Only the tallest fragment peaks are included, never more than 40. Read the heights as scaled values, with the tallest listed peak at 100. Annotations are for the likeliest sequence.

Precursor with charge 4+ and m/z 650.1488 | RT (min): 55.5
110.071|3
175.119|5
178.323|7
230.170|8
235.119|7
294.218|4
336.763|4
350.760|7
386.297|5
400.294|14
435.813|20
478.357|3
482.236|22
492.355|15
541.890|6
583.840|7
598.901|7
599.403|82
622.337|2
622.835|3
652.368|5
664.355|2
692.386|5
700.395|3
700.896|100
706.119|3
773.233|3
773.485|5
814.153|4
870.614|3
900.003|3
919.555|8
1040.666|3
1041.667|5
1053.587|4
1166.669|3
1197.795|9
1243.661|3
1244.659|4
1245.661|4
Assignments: 175.119 y1; 482.236 y4; 1053.587 y7; 1166.669 y8; 583.840 y8^2+; 652.368 y9^2+; 700.896 y10^2+; 900.003 y14^2+; 294.218 b1^2+; 350.760 b2^2+; 400.294 b3^2+; 870.614 b4; 435.813 b4^2+; 492.355 b5^2+; 541.890 b6^2+; 1197.795 b7; 599.403 b7^2+; 706.119 b13^3+; 692.386 y10-17^2+; 235.119 internal PH; 919.555 internal PHIK[+229.1629]VD; 110.071 Imm-H; 230.170 intact tag
Hits: {"[+229.1629]-K[+229.1629]LVAIVDPHIK[+229.1629]VDSGYR": "almost certain"}
Formula: C111[13C]12H204N27[15N]3O30
Precursor error: -0.5 ppm
Matched intensity: 83%
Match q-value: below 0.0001
Protein: Neutral alpha-glucosidase AB (GANAB, Q14697)
Measured neutral mass: 2596.566 Da

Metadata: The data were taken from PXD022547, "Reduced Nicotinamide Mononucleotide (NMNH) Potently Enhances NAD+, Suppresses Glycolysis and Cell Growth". This one is from Homo sapiens. Sample conditions: material: cultured cells. The protease here was trypsin. Fragmentation by HCD; spectra measured on Orbitrap Fusion Lumos.